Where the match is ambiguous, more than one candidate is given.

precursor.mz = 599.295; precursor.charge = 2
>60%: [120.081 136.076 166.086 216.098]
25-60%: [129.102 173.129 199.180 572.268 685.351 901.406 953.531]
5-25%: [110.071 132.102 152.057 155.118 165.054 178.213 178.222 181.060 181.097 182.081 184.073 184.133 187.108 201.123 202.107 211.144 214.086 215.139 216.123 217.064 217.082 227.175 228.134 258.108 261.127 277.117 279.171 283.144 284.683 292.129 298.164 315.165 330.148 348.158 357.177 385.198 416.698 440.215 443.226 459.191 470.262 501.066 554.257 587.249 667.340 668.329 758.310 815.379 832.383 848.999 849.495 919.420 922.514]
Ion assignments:
* 120.081 = Imm-F
* 166.086 = y1
* 216.098 = b2
* 279.171 = y2
* 315.165 = b3
* 330.148 = int(IM(+15.99)S-18)
* 348.158 = int(IM(+15.99)S)
* 357.177 = int(VQE)
* 443.226 = b4
* 470.262 = int(VQEI)
* 554.257 = b5-18
* 572.268 = b5
* 667.340 = b6-18
* 668.329 = b6-17
* 685.351 = b6
* 832.383 = b7
* 901.406 = b8-18
* 919.420 = b8
Sequence: SQVQEIM(+15.99)SIF (near certain)
Calculated monoisotopic mass: 1196.5747 Da
Matched intensity: 44%
Backbone bonds with an ion: 8 of 9
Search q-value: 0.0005
Source protein: UDP-glucuronosyltransferase 2B7 (UGT2B7, P16662)
Protein positions: 110-119
Observed mass: 1196.575 Da
Order not fixed by the main ion series: S1-Q2

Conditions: Organism of origin: Homo sapiens. The sample: extract: HLA-I bound peptides (immunoprecipitation). Digestion protocol: none (no protease). Instrument: Orbitrap Fusion Lumos, HCD.